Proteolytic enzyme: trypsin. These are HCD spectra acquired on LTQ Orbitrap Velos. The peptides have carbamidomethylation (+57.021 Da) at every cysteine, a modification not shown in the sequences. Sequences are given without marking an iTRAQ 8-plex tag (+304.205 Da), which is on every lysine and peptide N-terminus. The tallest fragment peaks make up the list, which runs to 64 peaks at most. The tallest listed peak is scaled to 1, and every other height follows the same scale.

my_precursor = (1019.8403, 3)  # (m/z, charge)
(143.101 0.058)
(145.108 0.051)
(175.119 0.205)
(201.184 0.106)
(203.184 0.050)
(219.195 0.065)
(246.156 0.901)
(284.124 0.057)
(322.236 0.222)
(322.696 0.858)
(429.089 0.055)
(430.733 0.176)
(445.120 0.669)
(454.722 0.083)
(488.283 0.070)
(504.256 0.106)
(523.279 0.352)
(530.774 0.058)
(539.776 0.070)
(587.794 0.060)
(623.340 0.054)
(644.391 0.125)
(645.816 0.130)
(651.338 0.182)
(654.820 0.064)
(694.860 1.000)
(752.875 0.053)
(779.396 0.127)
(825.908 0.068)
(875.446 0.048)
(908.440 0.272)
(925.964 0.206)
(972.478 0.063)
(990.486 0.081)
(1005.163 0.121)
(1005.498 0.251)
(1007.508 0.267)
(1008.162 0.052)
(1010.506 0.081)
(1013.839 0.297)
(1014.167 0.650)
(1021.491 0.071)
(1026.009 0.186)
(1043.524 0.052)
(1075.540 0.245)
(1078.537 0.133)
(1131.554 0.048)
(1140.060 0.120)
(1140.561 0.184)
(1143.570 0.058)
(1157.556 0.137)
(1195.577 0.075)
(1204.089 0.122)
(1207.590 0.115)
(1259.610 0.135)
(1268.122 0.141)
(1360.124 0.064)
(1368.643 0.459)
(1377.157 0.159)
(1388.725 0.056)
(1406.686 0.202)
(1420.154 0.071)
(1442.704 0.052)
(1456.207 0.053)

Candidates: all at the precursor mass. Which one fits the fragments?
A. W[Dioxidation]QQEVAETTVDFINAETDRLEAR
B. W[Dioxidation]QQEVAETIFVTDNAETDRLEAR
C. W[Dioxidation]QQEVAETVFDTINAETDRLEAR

Choose C, W[Dioxidation]QQEVAETVFDTINAETDRLEAR. Matches (b and y ions) = 24 for A, 24 for B and 27 for C.

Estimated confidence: 0.90
Ion assignments: y1 = 175.12, y2 = 246.16, y5^2 = 322.70, y7^2 = 430.73, y4 = 488.28, b1 = 523.28, y9^2 = 530.77, y10^2 = 587.79, a2 = 623.34, y5 = 644.39, b2 = 651.34, y12^2 = 694.86, b3 = 779.40, y14^2 = 825.91, y15^2 = 875.45, b4 = 908.44, y16^2 = 925.96, y8-17 = 972.48, y17^2 = 990.49, b5 = 1007.51, parent-18^3 = 1013.84, parent-17^3 = 1014.17, y18^2 = 1026.01, y9-17 = 1043.52, y19^2 = 1075.54, b6 = 1078.54, y20-17^2 = 1131.55, y20^2 = 1140.06, y20^2 iso1 = 1140.56, y10-17 = 1157.56, y21-17^2 = 1195.58, y21^2 = 1204.09, b7 = 1207.59, y22-17^2 = 1259.61, y22^2 = 1268.12, y12 = 1388.73, b21^2 = 1406.69